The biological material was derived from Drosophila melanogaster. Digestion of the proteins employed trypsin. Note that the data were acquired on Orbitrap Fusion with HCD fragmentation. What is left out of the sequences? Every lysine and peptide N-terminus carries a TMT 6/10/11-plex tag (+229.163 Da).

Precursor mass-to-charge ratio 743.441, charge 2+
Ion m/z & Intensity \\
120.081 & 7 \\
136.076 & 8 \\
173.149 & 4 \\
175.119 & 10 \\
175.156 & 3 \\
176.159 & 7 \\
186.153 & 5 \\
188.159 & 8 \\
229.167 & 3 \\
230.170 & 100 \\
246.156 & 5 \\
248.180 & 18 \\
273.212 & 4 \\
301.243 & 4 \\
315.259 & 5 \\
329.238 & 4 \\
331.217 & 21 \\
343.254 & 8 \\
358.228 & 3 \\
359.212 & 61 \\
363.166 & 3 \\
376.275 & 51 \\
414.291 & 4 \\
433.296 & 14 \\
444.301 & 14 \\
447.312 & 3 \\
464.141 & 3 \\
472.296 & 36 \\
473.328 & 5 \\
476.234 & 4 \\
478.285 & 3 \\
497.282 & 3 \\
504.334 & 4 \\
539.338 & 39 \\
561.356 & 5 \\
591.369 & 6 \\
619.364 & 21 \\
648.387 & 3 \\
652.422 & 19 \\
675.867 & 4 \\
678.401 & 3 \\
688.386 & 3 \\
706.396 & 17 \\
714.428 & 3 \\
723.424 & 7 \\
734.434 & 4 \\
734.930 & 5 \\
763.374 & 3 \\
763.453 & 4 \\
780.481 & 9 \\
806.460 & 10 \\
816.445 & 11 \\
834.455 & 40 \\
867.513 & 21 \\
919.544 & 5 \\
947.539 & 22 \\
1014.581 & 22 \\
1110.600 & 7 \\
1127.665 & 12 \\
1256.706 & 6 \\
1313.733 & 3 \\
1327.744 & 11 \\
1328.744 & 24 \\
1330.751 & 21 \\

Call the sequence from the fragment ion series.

Charge 2+ and m/z 743.441 put the neutral mass of the precursor at 1484.867 Da.

y ladder as read from the C-terminus, with water plus a proton (19.018) as the base:
y1 376.275: +357.257 = K(+229.16)
y2 539.338: +163.063 = Y
y3 652.422: +113.084 = L/I
y4 780.481: +128.059 = Q
y5 867.513: +87.032 = S
y6 1014.581: +147.068 = F
y7 1127.665: +113.084 = L/I
Last y ion to MH+: 358.21 = E with the terminal +229.16

b ions in order from the N-terminus, measured from a proton (1.007):
b1 359.212: +358.205 = E with the terminal +229.16
b2 472.296: +113.084 = L/I
b3 619.364: +147.068 = F
b4 706.396: +87.032 = S
b5 834.455: +128.059 = Q
b6 947.539: +113.084 = L/I
b7 1110.600: +163.061 = Y
Delta (MH+ - H2O - last b): 357.26 = K(+229.16)

The matching sequence is EIFSQIYK, which has a calculated mass of 1484.864 Da. The masses do not tell L from I, so that choice is not read from the ladders.

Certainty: secure, 99%
Explained peaks: intact tag at 230.17, b1 at 359.21, y1 at 376.28, b5 at 834.46, y2 at 539.34, b2 at 472.30, b6 at 947.54, y6 at 1014.58, b3 at 619.36, a1 at 331.22, y5 at 867.51, y3 at 652.42, b4 at 706.40, a2 at 444.30, y7 at 1127.67, b5-H2O at 816.45, a5 at 806.46, y4 at 780.48, immonium Y at 136.08, b7 at 1110.60, immonium F at 120.08, a3 at 591.37, a6 at 919.54, prec-NH3(2+) at 734.93, prec-H2O(2+) at 734.43, y4-NH3 at 763.45, b4-H2O at 688.39, a4 at 678.40, internal-FSQ at 363.17